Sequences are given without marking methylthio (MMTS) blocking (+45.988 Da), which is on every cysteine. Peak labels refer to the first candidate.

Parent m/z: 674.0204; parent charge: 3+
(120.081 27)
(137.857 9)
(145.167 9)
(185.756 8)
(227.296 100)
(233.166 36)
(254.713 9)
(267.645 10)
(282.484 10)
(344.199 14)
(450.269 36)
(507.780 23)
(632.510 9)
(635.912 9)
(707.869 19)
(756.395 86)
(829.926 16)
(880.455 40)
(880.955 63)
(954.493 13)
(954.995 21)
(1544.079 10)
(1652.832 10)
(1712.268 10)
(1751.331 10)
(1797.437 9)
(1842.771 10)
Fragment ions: 450.269 -> y8^2; 507.780 -> y9^2; 707.869 -> y12^2; 756.395 -> y13^2; 829.926 -> y14^2; 880.455 -> y15^2; 344.199 -> b3-18; 233.166 -> a2; 120.081 -> immonium F; 880.955 -> y15^2 M+1
Shortlist:
- IFTFPWVDDRPVMLGAR (0.90)
Modified residues: none
Intensity explained: 57%
Cleavages seen: 6 of 16
Residues whose order the peaks leave open: I1-F2, W6-D8, R10-R17

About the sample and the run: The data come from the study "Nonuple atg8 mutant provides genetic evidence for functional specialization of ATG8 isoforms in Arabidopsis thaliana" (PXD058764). Sample source (organism): Arabidopsis thaliana. Sample details: strain: Col-0; material: seedlings, 7-day-old; extract: streptavidin pull-down of biotinylated proteins, on-bead trypsin digest. Digestion: trypsin. Spectra from Orbitrap Exploris 480, fragmentation method HCD.